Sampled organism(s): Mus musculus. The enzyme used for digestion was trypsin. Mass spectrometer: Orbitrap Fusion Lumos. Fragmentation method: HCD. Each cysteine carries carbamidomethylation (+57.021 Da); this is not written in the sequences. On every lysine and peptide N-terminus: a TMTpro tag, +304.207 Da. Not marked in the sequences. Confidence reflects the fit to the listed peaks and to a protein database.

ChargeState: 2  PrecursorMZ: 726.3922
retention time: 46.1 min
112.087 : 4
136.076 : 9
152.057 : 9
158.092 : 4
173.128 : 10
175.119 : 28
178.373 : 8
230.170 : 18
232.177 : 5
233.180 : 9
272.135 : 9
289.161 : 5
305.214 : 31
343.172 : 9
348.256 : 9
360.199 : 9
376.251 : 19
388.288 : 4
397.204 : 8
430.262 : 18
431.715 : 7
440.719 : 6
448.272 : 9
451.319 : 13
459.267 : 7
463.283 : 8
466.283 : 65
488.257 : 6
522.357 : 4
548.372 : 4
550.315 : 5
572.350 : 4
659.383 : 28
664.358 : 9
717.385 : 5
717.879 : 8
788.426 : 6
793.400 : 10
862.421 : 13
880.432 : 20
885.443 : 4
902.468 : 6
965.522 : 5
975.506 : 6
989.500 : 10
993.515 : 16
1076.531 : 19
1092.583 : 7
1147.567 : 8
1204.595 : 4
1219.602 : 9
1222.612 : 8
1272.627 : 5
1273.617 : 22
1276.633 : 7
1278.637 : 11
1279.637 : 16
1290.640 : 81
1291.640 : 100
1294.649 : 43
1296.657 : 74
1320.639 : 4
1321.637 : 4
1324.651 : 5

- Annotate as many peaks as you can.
  y1 +R 175.119
y2 +N 289.161
y3 +A 360.199
y4 +V 459.267
y5 +L 572.350
y6 +S 659.383
y7 +E 788.426
y8 +N 902.468
y9 +S 989.500
y10 +S 1076.531
b1 +A 376.251
b2 +S 463.283
b3 +S 550.315
b4 +N 664.358
b5 +E 793.400
b6 +S 880.432
b7 +L 993.515
b8 +V 1092.583
y1-NH3 158.092
y2-NH3 272.135
y3-NH3 343.172
y8-NH3 885.443
b6-H2O 862.421
b7-H2O 975.506
a1 348.256
a7 965.522
p-H2O^2 717.385
p-NH3^2 717.879
immonium R-NH3 112.087
cleaved tag 305.214

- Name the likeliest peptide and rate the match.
  ASSNESLVANR
Estimated confidence: 0.99

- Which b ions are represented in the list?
  b1, b2, b3, b4, b5, b6, b7 and b8.

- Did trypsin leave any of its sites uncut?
  Missed sites: 0.